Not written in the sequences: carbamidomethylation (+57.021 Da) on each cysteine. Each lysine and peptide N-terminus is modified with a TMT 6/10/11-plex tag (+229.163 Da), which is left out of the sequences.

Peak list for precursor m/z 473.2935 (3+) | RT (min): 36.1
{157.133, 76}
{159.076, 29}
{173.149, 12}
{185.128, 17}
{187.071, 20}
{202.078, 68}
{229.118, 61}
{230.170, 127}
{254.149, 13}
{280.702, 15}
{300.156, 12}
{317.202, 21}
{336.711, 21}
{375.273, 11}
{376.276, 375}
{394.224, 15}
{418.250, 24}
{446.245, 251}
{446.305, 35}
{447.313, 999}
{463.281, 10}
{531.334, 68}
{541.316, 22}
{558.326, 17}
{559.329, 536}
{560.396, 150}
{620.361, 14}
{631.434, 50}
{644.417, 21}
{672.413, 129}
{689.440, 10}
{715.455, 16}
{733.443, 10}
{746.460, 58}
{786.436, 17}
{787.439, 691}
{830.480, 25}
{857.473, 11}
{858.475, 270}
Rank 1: SELIDAIAK - 0.99
PTMs: only the fixed ones
Share of listed intensity explained: 93%
Bond coverage: 8 of 8
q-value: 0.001
Precursor neutral mass: 1416.859 Da
Order not fixed by the main ion series: none
Peaks accounted for:
int. AI-CO: 157.133
int. DA-CO: 159.076
int. AI: 185.128
int. DA: 187.071
int. ID: 229.118
whole tag: 230.170
y3(2+): 280.702
int. IDA: 300.156
b1: 317.202
y1: 376.276
a2: 418.250
b2: 446.245
y2: 447.313
a3: 531.334
b3-H2O: 541.316
b3: 559.329
y3: 560.396
y4: 631.434
a4: 644.417
b4: 672.413
y5: 746.460
b5: 787.439
a6: 830.480
b6: 858.475

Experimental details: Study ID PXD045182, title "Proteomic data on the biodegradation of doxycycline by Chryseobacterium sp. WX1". Derived from Chryseobacterium sp. P567. Sample details: strain: WX1; material: cells; time: 24 h; medium: doxycycline degradation medium. Digestion enzyme: trypsin. The instrument was Orbitrap Exploris 480, and the fragmentation method was HCD.